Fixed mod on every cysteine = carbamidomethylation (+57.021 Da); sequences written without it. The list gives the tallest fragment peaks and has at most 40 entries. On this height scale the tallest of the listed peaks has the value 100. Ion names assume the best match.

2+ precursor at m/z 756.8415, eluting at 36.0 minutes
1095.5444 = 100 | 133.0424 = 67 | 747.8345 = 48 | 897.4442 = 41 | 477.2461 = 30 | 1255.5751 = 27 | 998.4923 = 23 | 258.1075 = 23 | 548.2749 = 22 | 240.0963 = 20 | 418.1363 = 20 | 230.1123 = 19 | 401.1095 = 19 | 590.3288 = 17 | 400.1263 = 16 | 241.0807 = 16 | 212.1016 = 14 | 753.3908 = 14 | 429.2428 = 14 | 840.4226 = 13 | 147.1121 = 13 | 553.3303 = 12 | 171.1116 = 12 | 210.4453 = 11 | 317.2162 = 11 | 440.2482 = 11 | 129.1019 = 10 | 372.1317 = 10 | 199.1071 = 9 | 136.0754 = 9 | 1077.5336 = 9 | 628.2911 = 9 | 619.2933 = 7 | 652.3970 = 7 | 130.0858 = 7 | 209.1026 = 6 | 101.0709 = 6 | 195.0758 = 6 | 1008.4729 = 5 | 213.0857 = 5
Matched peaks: 101.0709 a1 | 129.1019 y1-H2O | 130.0858 y1-NH3 | 133.0424 C(cam) immonium | 136.0754 Y immonium | 147.1121 y1 | 171.1116 internal GL | 199.1071 internal PT | 230.1123 a2 | 240.0963 b2-H2O | 241.0807 b2-NH3 | 258.1075 b2 | 317.2162 y3 | 400.1263 b3-H2O | 401.1095 b3-NH3 | 418.1363 b3 | 477.2461 y4 | 548.2749 y10(2+) | 590.3288 y5 | 628.2911 y11(2+) | 747.8345 precursor-H2O(2+) | 753.3908 y6 | 840.4226 y7 | 897.4442 y8 | 998.4923 y9 | 1077.5336 y10-H2O | 1095.5444 y10 | 1255.5751 y11
Possible sequences:
* QECPTGSYICGLK [99%]
Formula: C63H101N17O22S2
Calculated monoisotopic mass: 1511.6749 Da
Precursor error: -4.2 ppm
Intensity explained: 85%
Backbone bonds with an ion: 10 of 12
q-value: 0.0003
Measured neutral mass: 1511.668 Da
Order taken from the database: Q1-E2, G11-L12

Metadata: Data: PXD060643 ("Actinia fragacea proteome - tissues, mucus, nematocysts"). The sample was sourced from Actinia fragacea. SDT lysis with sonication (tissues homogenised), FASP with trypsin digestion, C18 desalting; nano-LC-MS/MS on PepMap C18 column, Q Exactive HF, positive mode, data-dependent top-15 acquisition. Digestion: trypsin. Instrument = Q Exactive HF; fragmentation = HCD.